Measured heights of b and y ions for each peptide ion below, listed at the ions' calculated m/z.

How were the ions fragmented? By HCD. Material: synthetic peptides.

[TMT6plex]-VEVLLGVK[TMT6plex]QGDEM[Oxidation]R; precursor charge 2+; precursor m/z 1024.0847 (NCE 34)
670.434	100 [b4]
458.281	99 [b2]
557.350	92 [b3]
783.518	80 [b5]
451.197	66 [y3]
329.239	63 [b1]
840.539	34 [b6]
322.154	31 [y2]
175.119	30 [y1]
939.608	28 [b7]
1596.973	28 [b11]
798.990	27 [b11^2]
1264.652	14 [y9]
623.245	13 [y5]
632.829	10 [y9^2]
863.511	10 [b12^2]
937.029	10 [b13^2]
1108.562	10 [y7]
1296.865	9 [b8]
1377.736	9 [y10]
751.304	8 [y6]
795.448	8 [y12^2]
859.969	7 [y13^2]
689.372	6 [y10^2]
1424.924	6 [b9]
1726.015	6 [b12]
745.914	5 [y11^2]
648.936	4 [b8^2]
712.966	4 [b9^2]

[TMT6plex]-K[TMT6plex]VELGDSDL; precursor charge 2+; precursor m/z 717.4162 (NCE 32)
550.839	100 [b6^2]
651.869	94 [b8^2]
594.355	15 [b7^2]
464.815	13 [b4^2]
493.326	9 [b5^2]
815.539	7 [b3]
587.428	6 [b1]
247.129	5 [y2]
686.497	3 [b2]
1100.672	3 [b6]
132.102	2 [y1]
619.293	2 [y6]
928.623	2 [b4]
985.645	1 [b5]
1302.731	1 [b8]

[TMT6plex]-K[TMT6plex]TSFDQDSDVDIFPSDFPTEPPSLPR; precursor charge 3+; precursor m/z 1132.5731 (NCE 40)
666.393	100 [y6]
848.925	71 [b11^2]
741.877	69 [b9^2]
519.305	61 [b5^2]
640.848	44 [b7^2]
1140.605	35 [y10]
993.536	30 [y9]
1439.717	29 [y13]
1037.603	18 [b5]
587.428	13 [b1]
569.341	12 [y5]
272.172	11 [y2]
1696.843	11 [b11]
1482.748	10 [b9]
684.364	9 [b8^2]
583.335	8 [b6^2]
1280.689	8 [b7]
1586.785	7 [y14]
388.258	6 [b3^2]
1342.664	6 [y12]
461.792	5 [b4^2]
791.412	5 [b10^2]
896.484	5 [y8]
1255.632	5 [y11]
175.119	4 [y1]
688.476	4 [b2]
344.742	3 [b2^2]
385.256	3 [y3]
472.288	3 [y4]
775.508	3 [b3]
795.436	3 [y7]
905.467	3 [b12^2]
922.576	3 [b4]
1165.662	3 [b6]
1699.869	3 [y15]
294.218	2 [b1^2]
850.438	2 [y15^2]
720.362	1 [y13^2]
1814.896	1 [y16]

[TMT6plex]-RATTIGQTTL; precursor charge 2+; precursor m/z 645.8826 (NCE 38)
479.288	100 [b7^2]
529.811	68 [b8^2]
233.150	43 [y2]
580.335	32 [b9^2]
829.509	28 [b6]
957.568	28 [b7]
415.258	19 [b6^2]
132.102	12 [y1]
659.404	12 [b4]
772.488	11 [b5]
386.748	10 [b5^2]
386.271	9 [b1]
1058.616	8 [b8]
334.197	6 [y3]
457.308	2 [b2]
1159.663	2 [b9]

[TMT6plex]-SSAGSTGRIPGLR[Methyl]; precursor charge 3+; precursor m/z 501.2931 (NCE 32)
456.293	100 [y4]
657.372	88 [b12^2]
189.135	79 [y1]
467.251	73 [b8^2]
600.830	42 [b11^2]
569.377	35 [y5]
619.325	25 [b5]
532.293	19 [b4]
593.339	17 [y12^2]
228.650	15 [y4^2]
720.373	12 [b6]
475.271	11 [b3]
523.793	11 [b9^2]
359.240	9 [y3]
317.202	6 [b1]
404.234	5 [b2]
549.823	5 [y11^2]
777.394	5 [b7]
485.793	4 [y9^2]

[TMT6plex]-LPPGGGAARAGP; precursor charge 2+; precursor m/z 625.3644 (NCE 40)
907.474	100 [y11]
343.254	69 [b1]
810.422	41 [y10]
454.241	37 [y11^2]
405.714	34 [y10^2]
713.369	26 [y9]
656.347	7 [y8]
116.071	6 [y1]
173.092	6 [y2]
440.307	4 [b2]
503.803	4 [b9^2]
708.424	4 [b6]
599.326	3 [y7]
779.461	3 [b7]
400.230	2 [y4]
471.267	2 [y5]
542.305	2 [y6]
651.403	2 [b5]
850.498	2 [b8]
357.188	1 [y9^2]
539.322	1 [b10^2]

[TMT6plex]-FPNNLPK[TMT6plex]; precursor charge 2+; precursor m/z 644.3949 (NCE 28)
377.239	100 [b1]
911.551	78 [y6]
473.328	68 [y2]
815.461	23 [b5]
456.279	15 [y6^2]
702.377	11 [b4]
586.413	8 [y3]
700.456	5 [y4]
814.498	4 [y5]
376.276	3 [y1]
588.334	3 [b3]

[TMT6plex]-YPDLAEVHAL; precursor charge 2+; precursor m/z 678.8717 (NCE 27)
577.806	100 [b8^2]
613.324	90 [b9^2]
1017.545	47 [b7]
340.198	33 [y3]
918.477	29 [b6]
393.234	11 [b1]
605.313	11 [b3]
439.266	9 [y4]
752.430	5 [y7]
789.434	5 [b5]
964.510	5 [y9]
718.397	4 [b4]
203.139	1 [y2]
568.309	1 [y5]
1154.604	1 [b8]

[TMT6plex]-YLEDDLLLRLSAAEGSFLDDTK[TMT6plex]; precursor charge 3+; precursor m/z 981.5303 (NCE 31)
477.323	100 [y2]
1039.588	62 [y17^2]
1233.634	61 [b20^2]
592.350	52 [y3]
865.414	52 [b5]
1176.120	47 [b19^2]
376.276	40 [y1]
916.504	40 [b14^2]
1097.102	36 [y18^2]
1111.583	35 [y8]
750.387	32 [b4]
967.530	27 [y6]
393.234	20 [b1]
707.377	19 [y4]
1275.679	19 [y21^2]
635.360	15 [b3]
1118.607	15 [b18^2]
820.461	13 [y5]
1154.615	13 [y19^2]
1219.137	13 [y20^2]
680.887	12 [b9^2]
1091.582	12 [b7]
926.504	11 [y15^2]
1062.065	10 [b17^2]
1469.732	10 [y12]
988.531	9 [b16^2]
1311.663	8 [y10]
506.318	7 [b2]
737.429	7 [b10^2]

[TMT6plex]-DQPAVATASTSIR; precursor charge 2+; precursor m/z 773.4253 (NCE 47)
345.197	100 [b1]
175.119	49 [y1]
473.256	44 [b2]
641.346	30 [b4]
740.414	14 [b5]
570.308	9 [b3]
811.451	8 [b6]
288.203	7 [y2]
375.235	7 [y3]
1073.595	7 [y11]
806.437	5 [y8]
476.283	4 [y4]
634.352	4 [y6]
1201.654	4 [y12]
563.315	3 [y5]
735.400	2 [y7]
905.505	2 [y9]
912.499	2 [b7]
976.542	2 [y10]
983.536	1 [b8]

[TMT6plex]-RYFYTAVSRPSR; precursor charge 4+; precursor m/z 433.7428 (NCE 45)
175.119	100 [y1]
359.204	56 [y3]
480.761	26 [b5^2]
193.639	20 [b1^2]
348.705	18 [b3^2]
386.725	17 [y7^2]
437.249	17 [y8^2]
262.151	13 [y2]
516.279	13 [b6^2]
430.237	12 [b4^2]
386.271	10 [b1]
518.780	10 [y9^2]
515.305	6 [y4]
275.171	5 [b2^2]
351.206	5 [y6^2]
696.403	4 [b3]
180.106	3 [y3^2]
301.672	3 [y5^2]
592.315	3 [y10^2]
960.514	3 [b5]

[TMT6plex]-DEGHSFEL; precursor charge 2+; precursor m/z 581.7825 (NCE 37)
378.180	100 [b5^2]
334.664	96 [b4^2]
531.261	43 [b3]
516.235	18 [b7^2]
668.320	16 [b4]
345.197	11 [b1]
474.240	11 [b2]
451.714	9 [b6^2]
755.352	9 [b5]
132.102	2 [y1]
261.145	2 [y2]

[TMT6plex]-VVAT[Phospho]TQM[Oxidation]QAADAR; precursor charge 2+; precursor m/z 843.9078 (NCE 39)
246.156	100 [y2]
329.239	47 [b1]
428.307	29 [b2]
175.119	24 [y1]
499.344	15 [b3]
631.316	5 [y6]
361.183	3 [y3]
503.257	3 [y5]
432.220	2 [y4]
1007.457	1 [y9]

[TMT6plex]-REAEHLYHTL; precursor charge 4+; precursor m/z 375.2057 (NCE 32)
426.730	100 [b5^2]
483.272	59 [b6^2]
358.200	56 [b4^2]
564.804	31 [b7^2]
715.394	8 [b4]
132.102	7 [y1]
233.150	7 [y2]
284.822	7 [b5^3]
852.453	7 [b5]
258.161	5 [b2^2]
293.679	4 [b3^2]
370.208	4 [y3]
456.240	4 [b9^3]
533.272	4 [y4]
422.558	2 [b8^3]
965.537	2 [b6]
193.639	1 [b1^2]
586.351	1 [b3]